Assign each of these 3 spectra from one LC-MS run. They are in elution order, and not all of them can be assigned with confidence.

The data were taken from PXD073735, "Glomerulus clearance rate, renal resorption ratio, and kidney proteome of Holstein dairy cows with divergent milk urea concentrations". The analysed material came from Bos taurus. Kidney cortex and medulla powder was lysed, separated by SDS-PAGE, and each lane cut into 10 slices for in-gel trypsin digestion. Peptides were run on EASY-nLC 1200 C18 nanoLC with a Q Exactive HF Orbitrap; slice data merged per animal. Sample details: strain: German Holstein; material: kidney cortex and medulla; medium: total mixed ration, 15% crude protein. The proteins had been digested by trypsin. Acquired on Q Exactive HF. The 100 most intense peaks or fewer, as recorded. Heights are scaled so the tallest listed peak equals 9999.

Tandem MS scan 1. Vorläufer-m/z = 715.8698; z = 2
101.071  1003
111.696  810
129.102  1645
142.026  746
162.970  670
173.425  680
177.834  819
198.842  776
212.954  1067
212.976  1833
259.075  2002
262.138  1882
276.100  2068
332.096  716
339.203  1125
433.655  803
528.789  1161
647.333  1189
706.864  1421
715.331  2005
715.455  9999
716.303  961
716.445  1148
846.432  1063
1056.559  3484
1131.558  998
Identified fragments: 262.138 = y2 +KN[+0.9840], 647.333 = y6, 846.432 = y8 +QA, 1056.559 = y10 +PL, 528.789 = y10++, 276.100 = b2 +QM[+15.9949], 259.075 = b2-NH3, 101.071 = a1, 706.864 = precursor-H2O++, 339.203 = int. PLQ
What it could be:
1. QM[+15.9949]VPLQASAQVKN[+0.9840], probability 85%
2. something else, probability 15%
Elemental formula: C60H103N17O21S
Theoretical neutral mass: 1429.7235 Da
Mass error: +1.1 ppm
Explained intensity: 39%
Source protein: Solute carrier family 22 member 6 (SLC22A6, Q864Z3)
Precursor neutral mass: 1429.725 Da
Order not fixed by the main ion series: Q1-M2, P4-L5, Q6-A7, S8-V11, K12-N13

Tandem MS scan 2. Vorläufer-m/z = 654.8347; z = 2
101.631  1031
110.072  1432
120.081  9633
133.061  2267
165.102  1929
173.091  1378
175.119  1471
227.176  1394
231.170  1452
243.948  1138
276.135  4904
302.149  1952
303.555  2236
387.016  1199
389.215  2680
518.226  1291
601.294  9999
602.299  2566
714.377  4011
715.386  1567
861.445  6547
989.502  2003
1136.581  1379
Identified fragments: 175.119 = y1 +R, 389.215 = y3 +E[+14.0157]A, 601.294 = y5 +PD, 714.377 = y6 +L, 861.445 = y7 +F, 989.502 = y8 +Q, 1136.581 = y9 +F, 173.091 = b2 +AT, 302.149 = b3-H2O, 276.135 = int. FQ, 120.081 = imm F, 602.299 = y5 isotope, 715.386 = y6 isotope
What it could be:
1. ATFQFLPDE[+14.0157]AR, probability 85%
2. something else, probability 15%
Elemental formula: C60H89N15O18
Theoretical neutral mass: 1307.6510 Da
Mass error: +2.9 ppm
Explained intensity: 77%
Precursor neutral mass: 1307.655 Da
Order not fixed by the main ion series: A1-T2, P7-D8, E9-A10

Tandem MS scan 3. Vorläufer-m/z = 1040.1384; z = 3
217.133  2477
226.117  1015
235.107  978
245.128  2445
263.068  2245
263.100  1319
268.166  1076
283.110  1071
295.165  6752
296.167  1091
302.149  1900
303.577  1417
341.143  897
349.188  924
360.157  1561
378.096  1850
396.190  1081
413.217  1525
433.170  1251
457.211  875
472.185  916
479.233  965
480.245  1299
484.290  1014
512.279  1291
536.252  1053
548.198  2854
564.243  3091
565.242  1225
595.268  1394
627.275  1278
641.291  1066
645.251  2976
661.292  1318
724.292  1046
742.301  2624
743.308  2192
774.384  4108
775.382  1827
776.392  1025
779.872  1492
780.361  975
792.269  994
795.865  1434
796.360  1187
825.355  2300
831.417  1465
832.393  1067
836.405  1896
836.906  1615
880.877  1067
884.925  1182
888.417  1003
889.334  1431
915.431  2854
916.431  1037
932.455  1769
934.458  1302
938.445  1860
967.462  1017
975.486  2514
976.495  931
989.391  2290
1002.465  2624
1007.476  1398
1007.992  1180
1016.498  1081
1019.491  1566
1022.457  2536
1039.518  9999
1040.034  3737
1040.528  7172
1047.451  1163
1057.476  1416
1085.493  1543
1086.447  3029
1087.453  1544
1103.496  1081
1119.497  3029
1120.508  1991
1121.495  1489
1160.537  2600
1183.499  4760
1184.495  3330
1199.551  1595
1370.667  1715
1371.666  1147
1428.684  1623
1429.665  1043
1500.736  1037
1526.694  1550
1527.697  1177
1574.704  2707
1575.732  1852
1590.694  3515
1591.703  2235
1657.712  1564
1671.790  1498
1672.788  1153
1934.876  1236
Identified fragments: 295.165 = y2 +YL, 989.391 = y8, 1086.447 = y9 +P, 1183.499 = y10 +P, 263.100 = b2 +FD, 360.157 = b3 +P, 564.243 = b5 +FG, 661.292 = b6 +P, 774.384 = b7 +I, 831.417 = b8 +G, 932.455 = b9 +T, 1019.491 = b10 +S, 967.462 = b19++, 1119.497 = y10-CH4SO, 1007.476 = b20-NH3++, 235.107 = a2, 536.252 = a5, 268.166 = int. GPI, 302.149 = int. PFG, 349.188 = int. PPPG, 378.096 = int. DDM[+15.9949], 433.170 = int. PGYD, 548.198 = int. PGYDD, 627.275 = int. PPPGYD, 645.251 = int. PPGYDD, 296.167 = y2 isotope, 565.242 = b5 isotope, 775.382 = b7 isotope, 776.392 = b7 2nd isotope, 1087.453 = y9 isotope, 1120.508 = y10-CH4SO isotope, 1184.495 = y10 isotope
What it could be:
1. FDPFGPIGTSPSGPNPDHLPPPGYDDM[+15.9949]YL via the M+2 peak, probability 55%
2. FDPFGPIGTSPSGPNPDHLPPP[+15.9949]GYDDMYL via the M+2 peak, probability 35%
3. something else, probability 10%
Source protein: Proteasome inhibitor PI31 subunit (PSMF1, Q3SX30)
Precursor neutral mass: 3117.393 Da (M+2 peak)